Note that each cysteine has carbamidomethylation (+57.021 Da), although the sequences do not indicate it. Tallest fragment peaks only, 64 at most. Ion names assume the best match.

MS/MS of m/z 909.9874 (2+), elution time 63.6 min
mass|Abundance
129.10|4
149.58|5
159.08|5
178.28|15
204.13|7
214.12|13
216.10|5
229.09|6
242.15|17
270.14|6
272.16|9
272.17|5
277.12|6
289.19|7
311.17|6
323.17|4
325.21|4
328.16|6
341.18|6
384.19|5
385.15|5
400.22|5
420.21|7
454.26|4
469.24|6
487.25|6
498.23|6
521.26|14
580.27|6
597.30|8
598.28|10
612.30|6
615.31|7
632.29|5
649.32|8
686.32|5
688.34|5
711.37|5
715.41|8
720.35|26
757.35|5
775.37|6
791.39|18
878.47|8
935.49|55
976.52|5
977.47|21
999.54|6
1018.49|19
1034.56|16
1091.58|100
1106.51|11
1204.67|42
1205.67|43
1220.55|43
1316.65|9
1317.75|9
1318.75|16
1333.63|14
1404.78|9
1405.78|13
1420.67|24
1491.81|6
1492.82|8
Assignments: 272.17 -> y(2) +RP; 715.41 -> y(6); 878.47 -> y(7) +Y; 935.49 -> y(8) +G; 1034.56 -> y(9) +V; 1091.58 -> y(10) +G; 1204.67 -> y(11) +I; 1317.75 -> y(12) +L; 1404.78 -> y(13) +S; 1491.81 -> y(14) +S; 214.12 -> b(2) +VN; 328.16 -> b(3) +N; 615.31 -> b(6) +SSL; 597.30 -> b(6)-H2O; 598.28 -> b(6)-NH3; 711.37 -> b(7)-NH3; 1316.65 -> b(13)-NH3; 1205.67 -> y(11) isotope; 1405.78 -> y(13) isotope; 1492.82 -> y(14) isotope
Possible sequences:
1) VNNSSLIGVGYTQTLRP (99%)
Mods: none
Matched intensity: 47%
Observed mass: 1817.960 Da
Specificity: one end was not made by the enzyme

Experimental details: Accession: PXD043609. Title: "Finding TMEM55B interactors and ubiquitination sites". Organism of origin: Homo sapiens. Sample conditions: strain: U2OS; material: cells; genotype: overexpression of TMEM55B-GFP; extract: GFP immunoprecipitation, gel bands. enzyme=trypsin. MS2 spectra: HCD, acquired on Orbitrap Fusion Lumos.